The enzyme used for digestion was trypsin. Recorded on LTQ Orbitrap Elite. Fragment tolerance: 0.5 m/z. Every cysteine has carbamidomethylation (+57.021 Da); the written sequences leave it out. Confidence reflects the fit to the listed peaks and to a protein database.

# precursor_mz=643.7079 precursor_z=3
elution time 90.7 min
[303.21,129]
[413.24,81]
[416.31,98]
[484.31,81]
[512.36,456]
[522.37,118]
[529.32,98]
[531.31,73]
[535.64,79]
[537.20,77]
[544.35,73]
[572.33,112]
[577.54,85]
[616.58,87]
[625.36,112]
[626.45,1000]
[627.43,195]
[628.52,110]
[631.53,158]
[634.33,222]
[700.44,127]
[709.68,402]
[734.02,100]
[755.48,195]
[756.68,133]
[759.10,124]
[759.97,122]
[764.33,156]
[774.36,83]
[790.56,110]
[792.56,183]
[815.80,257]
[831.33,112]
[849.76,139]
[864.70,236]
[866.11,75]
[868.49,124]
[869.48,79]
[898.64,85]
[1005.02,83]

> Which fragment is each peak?
303.21 -> y3+ +AGR, 416.31 -> y4+ +L, 529.32 -> y5+ +L, 626.45 -> y6+ +P, 755.48 -> y7+ +E, 868.49 -> y8+ +L, 709.68 -> y13++, 759.10 -> y14++ +V, 815.80 -> y15++ +L, 413.24 -> b4+, 512.36 -> b5+ +V, 531.31 -> b10++, 849.76 -> b16++, 522.37 -> b10-H2O++, 484.31 -> a5+, 627.43 -> y6+ isotope, 869.48 -> y8+ isotope

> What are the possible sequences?
GLELVTTSFLLEPLLAGR
Probability: 0.99

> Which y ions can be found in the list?
y3, y4, y5, y6, y7, y8, y13, y14 and y15.

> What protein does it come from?
Uncharacterized protein (Tb10.389.1520, Q389C1), residues 116 to 133.

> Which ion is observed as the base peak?
m/z 626.45: y6+, the last 6 residues (PLLAGR), charge 1+.

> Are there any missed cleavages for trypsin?
Missed sites: 0.